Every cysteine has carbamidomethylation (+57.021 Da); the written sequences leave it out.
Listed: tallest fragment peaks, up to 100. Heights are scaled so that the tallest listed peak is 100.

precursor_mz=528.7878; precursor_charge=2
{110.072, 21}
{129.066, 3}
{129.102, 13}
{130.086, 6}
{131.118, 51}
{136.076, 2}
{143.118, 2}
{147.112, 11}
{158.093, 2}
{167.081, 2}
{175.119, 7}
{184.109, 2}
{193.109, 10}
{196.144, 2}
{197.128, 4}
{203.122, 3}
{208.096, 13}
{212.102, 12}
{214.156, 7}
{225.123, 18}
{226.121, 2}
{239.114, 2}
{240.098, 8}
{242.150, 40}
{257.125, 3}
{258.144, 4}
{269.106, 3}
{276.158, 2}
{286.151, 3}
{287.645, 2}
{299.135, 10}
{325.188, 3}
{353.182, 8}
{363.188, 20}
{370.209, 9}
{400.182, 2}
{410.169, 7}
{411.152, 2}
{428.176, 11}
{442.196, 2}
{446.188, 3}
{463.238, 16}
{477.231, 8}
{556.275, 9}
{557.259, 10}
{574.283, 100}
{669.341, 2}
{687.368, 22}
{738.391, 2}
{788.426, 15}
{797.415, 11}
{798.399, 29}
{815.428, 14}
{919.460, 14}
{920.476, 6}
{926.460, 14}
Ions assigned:
129.10,y1-H2O
130.09,y1-NH3
147.11,y1
184.11,internal-PN-CO
212.10,internal-PN
214.16,a2
225.12,b2-NH3
242.15,b2
257.13,internal-QQ
258.14,y2-H2O
276.16,y2
287.65,y5++
299.14,internal-PNS
325.19,internal-LPN
353.18,b3-NH3
363.19,y3
370.21,b3
428.18,internal-PNSE
463.24,y8-H2O++
477.23,y4
556.28,y5-H2O
557.26,y5-NH3
574.28,y5
687.37,y6
797.42,y7-H2O
798.40,y7-NH3
815.43,y7
926.46,y8-NH3
Matches: {"LQQLPNSEK": 0.99}
Mods: none; Precursor mass error: -0.1 ppm; Intensity explained: 68%; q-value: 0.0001; Source protein: ribose-phosphate diphosphokinase (LOC101252123, A0A3Q7IBY7); Taxon: Solanum lycopersicum; Precursor neutral mass: 1055.561 Da

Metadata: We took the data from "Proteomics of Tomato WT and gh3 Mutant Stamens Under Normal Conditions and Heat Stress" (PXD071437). Species sampled: Solanum lycopersicum. Sample conditions: strain: Micro-Tom; material: stamens from 10 mm floral buds. Digestion protease: trypsin. What were the spectra measured on? Q Exactive.